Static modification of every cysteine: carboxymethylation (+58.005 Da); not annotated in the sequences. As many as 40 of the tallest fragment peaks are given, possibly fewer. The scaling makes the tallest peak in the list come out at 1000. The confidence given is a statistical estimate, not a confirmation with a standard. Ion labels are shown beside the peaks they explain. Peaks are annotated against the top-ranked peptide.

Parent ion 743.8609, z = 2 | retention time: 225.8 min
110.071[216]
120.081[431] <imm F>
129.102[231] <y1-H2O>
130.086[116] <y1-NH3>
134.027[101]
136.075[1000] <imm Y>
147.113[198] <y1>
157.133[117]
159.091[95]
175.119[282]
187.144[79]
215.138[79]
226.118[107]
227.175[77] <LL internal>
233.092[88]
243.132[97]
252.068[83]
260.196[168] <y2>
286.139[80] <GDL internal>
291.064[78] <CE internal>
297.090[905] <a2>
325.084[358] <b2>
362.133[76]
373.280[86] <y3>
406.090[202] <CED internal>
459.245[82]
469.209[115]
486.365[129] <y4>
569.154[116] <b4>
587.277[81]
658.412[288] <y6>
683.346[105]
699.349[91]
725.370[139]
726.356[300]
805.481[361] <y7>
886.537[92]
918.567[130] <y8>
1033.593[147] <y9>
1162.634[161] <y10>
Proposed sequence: YCEDLFGDLLLK
Probability: 99%
Other possibilities: none found
Modifications: only the fixed ones
Bond coverage: 9 of 11
Observed mass: 1485.707 Da
Residues whose order the peaks leave open: Y1-C2, G7-D8

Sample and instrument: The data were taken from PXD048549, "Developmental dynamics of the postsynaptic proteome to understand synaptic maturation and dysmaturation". Species in the dataset: Callithrix jacchus and Mus musculus. The digestion used trypsin. MS2 spectra: HCD, acquired on Q Exactive HF-X.